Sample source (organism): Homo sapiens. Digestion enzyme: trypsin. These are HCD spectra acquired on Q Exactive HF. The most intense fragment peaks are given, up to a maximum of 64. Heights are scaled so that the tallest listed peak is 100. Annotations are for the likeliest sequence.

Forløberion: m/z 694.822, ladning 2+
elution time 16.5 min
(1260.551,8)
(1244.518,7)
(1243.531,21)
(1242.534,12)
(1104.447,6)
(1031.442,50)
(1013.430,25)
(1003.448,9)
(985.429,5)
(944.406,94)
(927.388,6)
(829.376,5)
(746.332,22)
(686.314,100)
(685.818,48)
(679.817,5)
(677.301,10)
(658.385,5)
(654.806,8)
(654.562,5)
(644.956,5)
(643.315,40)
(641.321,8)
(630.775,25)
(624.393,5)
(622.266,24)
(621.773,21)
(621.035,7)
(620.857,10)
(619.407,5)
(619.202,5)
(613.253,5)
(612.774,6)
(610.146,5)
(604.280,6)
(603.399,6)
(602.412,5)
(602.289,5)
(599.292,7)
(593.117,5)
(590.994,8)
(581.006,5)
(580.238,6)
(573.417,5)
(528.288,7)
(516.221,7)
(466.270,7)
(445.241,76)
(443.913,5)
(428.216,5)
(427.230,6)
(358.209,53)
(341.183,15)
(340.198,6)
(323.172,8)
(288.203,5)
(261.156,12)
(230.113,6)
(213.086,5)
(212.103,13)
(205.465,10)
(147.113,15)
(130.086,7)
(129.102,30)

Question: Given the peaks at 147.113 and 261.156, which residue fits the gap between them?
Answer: With a residue mass of 114.043, asparagine (N) matches the gap of 114.043.

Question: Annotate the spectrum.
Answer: 147.113 y1 | 261.156 y2 | 358.209 y3 | 445.241 y4 | 746.332 y6 | 1104.447 y9 | 1260.551 y10 | 630.775 y10++ | 528.288 b4 | 643.315 b5 | 829.376 b6 | 944.406 b7 | 1031.442 b8 | 516.221 b8++ | 1242.534 b10 | 621.773 b10++ | 129.102 y1-H2O | 130.086 y1-NH3 | 340.198 y3-H2O | 341.183 y3-NH3 | 427.230 y4-H2O | 428.216 y4-NH3 | 1243.531 y10-NH3 | 622.266 y10-NH3++ | 927.388 b7-NH3 | 1013.430 b8-H2O | 613.253 b10-NH3++ | 1003.448 a8 | 685.818 precursor-H2O++ | 686.314 precursor-NH3++ | 212.103 int PN

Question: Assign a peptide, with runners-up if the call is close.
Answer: KRNEDE[+57.0215]DSPNK (fairly confident) / KRNEDED[+57.0215]SPNK (doubtful)

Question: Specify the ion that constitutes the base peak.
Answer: m/z 686.314 is due to precursor-NH3++, that is, the whole peptide after loss of ammonia.